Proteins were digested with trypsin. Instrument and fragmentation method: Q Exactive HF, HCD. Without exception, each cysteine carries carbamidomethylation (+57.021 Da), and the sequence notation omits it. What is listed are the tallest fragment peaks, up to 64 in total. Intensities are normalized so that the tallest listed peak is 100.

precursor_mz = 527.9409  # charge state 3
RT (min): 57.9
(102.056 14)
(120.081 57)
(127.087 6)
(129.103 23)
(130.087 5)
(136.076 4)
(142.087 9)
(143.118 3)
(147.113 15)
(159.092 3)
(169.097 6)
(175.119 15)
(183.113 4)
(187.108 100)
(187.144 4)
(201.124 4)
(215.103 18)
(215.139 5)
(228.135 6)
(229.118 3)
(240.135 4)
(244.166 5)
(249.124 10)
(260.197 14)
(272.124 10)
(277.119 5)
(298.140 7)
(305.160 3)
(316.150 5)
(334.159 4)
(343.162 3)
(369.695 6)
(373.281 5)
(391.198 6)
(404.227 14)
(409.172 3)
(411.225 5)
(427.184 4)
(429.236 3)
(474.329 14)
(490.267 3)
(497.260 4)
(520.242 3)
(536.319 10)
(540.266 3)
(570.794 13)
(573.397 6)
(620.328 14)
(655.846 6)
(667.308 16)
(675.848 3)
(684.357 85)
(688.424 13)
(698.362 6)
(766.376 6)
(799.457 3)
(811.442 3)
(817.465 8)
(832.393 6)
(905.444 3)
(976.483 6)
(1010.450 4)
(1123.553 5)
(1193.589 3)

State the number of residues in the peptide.
The peptide is 14 residues long.

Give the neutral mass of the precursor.
Multiplying (m/z − 1.00728) by 3 gives a neutral mass of 1580.801 Da.

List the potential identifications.
DVGAVFADRDTLFR
ID confidence: 0.99

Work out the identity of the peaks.
120.081 = imm. F, 175.119 = y1, 187.108 = a2, 187.144 = internal TL-CO, 215.103 = b2, 215.139 = internal TL, 228.135 = internal VGA, 272.124 = b3, 305.160 = y2-NH3, 343.162 = b4, 404.227 = y6++, 497.260 = y8++, 536.319 = y4, 570.794 = y9++, 620.328 = y10++, 655.846 = y11++, 675.848 = y12-NH3++, 684.357 = y12++, 905.444 = y7-NH3, 976.483 = y8-NH3, 1123.553 = y9-NH3